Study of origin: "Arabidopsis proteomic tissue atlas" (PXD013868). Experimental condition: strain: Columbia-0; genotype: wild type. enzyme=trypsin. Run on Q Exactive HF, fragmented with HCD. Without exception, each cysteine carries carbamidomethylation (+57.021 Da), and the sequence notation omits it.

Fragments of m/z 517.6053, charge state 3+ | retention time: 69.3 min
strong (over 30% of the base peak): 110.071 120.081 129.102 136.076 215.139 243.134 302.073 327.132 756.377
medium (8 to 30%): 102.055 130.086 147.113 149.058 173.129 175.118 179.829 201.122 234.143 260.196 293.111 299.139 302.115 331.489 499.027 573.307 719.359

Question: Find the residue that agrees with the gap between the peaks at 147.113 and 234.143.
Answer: Delta = 87.030; match: serine (S) (residue mass 87.032).

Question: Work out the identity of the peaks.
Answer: {"y1 +K": 147.113, "y2 +S": 234.143, "y6": 756.377, "y9++ +YLL": 573.307, "y11++ +EY": 719.359, "b2 +IE": 243.134, "y1-H2O": 129.102, "y1-NH3": 130.086, "a2": 215.139, "int EY": 293.111, "int YY-CO": 299.139, "int YY": 327.132, "imm(E)": 102.055, "imm(H)": 110.071, "imm(F)": 120.081, "imm(Y)": 136.076}

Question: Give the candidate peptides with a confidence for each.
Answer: IEYYLLHTFHSK, 99%

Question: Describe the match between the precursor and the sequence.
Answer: We calculate m/z 517.6049, so the error is +0.7 ppm.

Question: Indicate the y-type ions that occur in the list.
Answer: y1, y2, y6, y9 and y11.

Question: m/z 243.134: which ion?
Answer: The identity of the m/z 243.134 peak is b2: the first 2 residues (IE), charge 1+.